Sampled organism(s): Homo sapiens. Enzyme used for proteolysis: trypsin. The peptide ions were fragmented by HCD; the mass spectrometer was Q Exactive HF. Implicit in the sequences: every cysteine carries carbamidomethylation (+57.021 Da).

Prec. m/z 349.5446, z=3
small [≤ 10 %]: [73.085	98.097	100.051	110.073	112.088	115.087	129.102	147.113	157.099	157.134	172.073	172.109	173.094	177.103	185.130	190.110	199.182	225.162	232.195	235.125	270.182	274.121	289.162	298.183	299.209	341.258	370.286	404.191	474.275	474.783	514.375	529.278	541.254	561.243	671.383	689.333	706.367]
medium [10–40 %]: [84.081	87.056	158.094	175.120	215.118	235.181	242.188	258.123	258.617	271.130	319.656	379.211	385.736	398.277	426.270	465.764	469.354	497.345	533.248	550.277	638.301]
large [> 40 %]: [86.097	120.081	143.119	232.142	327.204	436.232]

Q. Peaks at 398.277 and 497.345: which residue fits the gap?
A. Gap of 99.068 observed, consistent with residue mass 99.068 for valine (V).

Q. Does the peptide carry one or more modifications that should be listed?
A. Yes: methylation on K2.

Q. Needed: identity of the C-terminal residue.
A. That is arginine (R).

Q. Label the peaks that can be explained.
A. 87.056 = immonium N, 112.088 = immonium R-NH3, 120.081 = immonium F, 129.102 = VG-CO internal, 157.099 = VG internal, 158.094 = y1-NH3, 172.073 = NG internal, 175.120 = y1, 190.110 = y3++, 215.118 = y2-NH3, 225.162 = b2-NH3, 232.142 = y2, 242.188 = b2, 299.209 = K[Methyl]VG internal, 341.258 = b3, 370.286 = a4, 379.211 = y3, 398.277 = b4, 436.232 = y4, 465.764 = y9-NH3++, 469.354 = a5, 474.275 = y9++, 497.345 = b5, 533.248 = y5-NH3, 550.277 = y5, 689.333 = y7-NH3, 706.367 = y7

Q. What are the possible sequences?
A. VK[Methyl]VGVNGFGR, probability 90%

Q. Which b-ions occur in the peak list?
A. b2, b3, b4 and b5.

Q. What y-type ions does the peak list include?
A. y1, y2, y3, y4, y5, y7 and y9.

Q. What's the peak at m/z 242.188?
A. The ion b2 gives the peak at m/z 242.188; it corresponds to the first 2 residues (VK), charge 1+.